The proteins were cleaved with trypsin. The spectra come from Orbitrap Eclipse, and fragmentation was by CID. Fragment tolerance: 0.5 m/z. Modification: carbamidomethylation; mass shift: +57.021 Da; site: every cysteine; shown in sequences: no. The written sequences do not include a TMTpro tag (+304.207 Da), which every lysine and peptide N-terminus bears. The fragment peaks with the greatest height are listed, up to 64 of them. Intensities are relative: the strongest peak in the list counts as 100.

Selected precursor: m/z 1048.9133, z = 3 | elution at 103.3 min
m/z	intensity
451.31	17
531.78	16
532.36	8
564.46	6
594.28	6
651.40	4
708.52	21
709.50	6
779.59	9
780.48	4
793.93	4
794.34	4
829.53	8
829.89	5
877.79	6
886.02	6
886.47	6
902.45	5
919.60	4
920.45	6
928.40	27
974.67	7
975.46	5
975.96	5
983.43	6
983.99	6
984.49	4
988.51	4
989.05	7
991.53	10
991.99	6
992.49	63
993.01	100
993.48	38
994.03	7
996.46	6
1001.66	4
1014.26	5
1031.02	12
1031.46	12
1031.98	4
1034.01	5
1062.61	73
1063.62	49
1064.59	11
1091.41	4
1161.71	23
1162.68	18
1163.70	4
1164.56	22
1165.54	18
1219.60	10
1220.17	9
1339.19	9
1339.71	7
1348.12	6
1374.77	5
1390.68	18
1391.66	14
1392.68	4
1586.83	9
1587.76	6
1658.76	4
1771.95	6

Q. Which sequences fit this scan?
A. AVGDDTGPFPEPVALNVVPWAGSLK, almost certain, 99%

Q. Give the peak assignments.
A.
m/z 451.31: y1
m/z 531.78: y7 2+
m/z 532.36: b3
m/z 564.46: y2
m/z 651.40: y3
m/z 708.52: y4
m/z 709.50: y4 13C
m/z 779.59: y5
m/z 780.48: y5 13C
m/z 793.93: b13 2+
m/z 829.53: y13 2+ or b14 2+
m/z 886.02: b15 2+
m/z 902.45: b7-H2O
m/z 920.45: b7
m/z 991.53: y16 2+
m/z 993.01: b17 2+
m/z 1062.61: y7
m/z 1063.62: y7 13C
m/z 1161.71: y8
m/z 1162.68: y8 13C
m/z 1164.56: b9
m/z 1165.54: b9 13C
m/z 1219.60: b21 2+
m/z 1339.19: b24-H2O 2+ or b24-NH3 2+
m/z 1374.77: y10
m/z 1390.68: b11
m/z 1391.66: b11 13C
m/z 1586.83: b13
m/z 1587.76: b13 13C

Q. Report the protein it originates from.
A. Aspartate-semialdehyde dehydrogenase (asd, A0A291QCR7), residues 193 to 217.